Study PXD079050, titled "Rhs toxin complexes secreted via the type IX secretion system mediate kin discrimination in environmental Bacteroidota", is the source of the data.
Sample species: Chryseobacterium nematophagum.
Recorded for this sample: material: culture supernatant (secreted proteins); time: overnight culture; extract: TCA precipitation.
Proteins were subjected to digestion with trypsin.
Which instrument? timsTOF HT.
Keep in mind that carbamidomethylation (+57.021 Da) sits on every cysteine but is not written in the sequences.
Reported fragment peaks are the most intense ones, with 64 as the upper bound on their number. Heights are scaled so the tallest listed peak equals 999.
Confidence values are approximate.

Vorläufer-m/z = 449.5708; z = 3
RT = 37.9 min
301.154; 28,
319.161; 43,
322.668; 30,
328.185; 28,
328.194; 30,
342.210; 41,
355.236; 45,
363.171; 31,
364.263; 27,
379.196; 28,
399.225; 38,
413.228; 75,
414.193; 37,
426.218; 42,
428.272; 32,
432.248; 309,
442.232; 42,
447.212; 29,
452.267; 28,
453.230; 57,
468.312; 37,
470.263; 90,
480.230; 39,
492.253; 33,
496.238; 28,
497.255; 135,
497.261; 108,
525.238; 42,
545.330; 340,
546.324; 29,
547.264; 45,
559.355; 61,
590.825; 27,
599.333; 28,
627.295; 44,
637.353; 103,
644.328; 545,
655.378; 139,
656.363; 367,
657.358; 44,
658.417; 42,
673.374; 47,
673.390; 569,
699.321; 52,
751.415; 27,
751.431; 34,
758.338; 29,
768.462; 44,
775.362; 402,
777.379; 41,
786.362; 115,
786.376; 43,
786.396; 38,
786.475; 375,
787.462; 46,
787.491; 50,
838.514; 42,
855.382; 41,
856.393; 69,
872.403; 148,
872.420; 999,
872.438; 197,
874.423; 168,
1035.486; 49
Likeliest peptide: VVLYPMFAHNR
Confidence: 99%
Modified residues: none
Theoretical neutral mass: 1345.6965 Da
Mass error: -4.4 ppm
Intensity explained: 33%
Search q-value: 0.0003
Observed mass: 1345.691 Da
Stretches of unproven order: V1-L3, H9-R11
Explained peaks: 426.218 y3 | 497.261 y4 | 644.328 y5 | 322.668 y5^2 | 775.362 y6 | 872.420 y7 | 1035.486 y8 | 480.230 y4-NH3 | 627.295 y5-NH3 | 758.338 y6-NH3